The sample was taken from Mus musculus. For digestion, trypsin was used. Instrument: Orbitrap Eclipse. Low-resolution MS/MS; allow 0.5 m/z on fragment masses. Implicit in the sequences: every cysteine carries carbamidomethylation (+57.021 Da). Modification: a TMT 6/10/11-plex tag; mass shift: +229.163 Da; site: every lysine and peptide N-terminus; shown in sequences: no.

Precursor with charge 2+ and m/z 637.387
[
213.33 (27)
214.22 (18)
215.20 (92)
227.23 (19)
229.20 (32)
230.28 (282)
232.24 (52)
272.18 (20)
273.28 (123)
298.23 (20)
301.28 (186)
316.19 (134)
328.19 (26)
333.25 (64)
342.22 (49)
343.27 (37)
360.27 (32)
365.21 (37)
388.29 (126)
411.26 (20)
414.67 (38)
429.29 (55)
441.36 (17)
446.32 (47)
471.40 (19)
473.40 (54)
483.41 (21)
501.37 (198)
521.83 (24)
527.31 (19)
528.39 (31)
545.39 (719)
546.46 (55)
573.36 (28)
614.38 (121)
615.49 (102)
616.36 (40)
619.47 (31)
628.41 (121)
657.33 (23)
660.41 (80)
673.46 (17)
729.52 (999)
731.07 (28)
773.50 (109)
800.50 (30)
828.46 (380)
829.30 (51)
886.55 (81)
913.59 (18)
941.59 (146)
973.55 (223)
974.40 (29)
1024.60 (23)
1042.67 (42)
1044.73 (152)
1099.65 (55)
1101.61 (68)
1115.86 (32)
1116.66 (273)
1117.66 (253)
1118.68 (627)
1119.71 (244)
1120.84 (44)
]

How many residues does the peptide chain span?
10 residues.

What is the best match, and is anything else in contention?
ASLLDVITGR (almost certain, 99%)

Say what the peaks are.
215.20: y2-17, 232.24: y2, 273.28: a1, 301.28: b1, 316.19: y3-17, 333.25: y3, 360.27: a2, 388.29: b2, 429.29: y4-17, 446.32: y4, 473.40: a3, 483.41: b3-18, 501.37: b3, 528.39: y5-17, 545.39: y5, 546.46: y5 isotope, 614.38: b4, 628.41: prec-18^2+, 660.41: y6, 729.52: b5, 773.50: y7, 800.50: a6, 828.46: b6, 829.30: b6 isotope, 886.55: y8, 941.59: b7, 973.55: y9, 974.40: y9 isotope, 1024.60: b8-18, 1042.67: b8, 1099.65: b9

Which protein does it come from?
ATP-binding cassette sub-family G member 8 (Abcg8, Q9DBM0), residues 113 to 122.

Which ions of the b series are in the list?
b1, b2, b3, b4, b5, b6, b7, b8 and b9.

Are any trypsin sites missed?
No.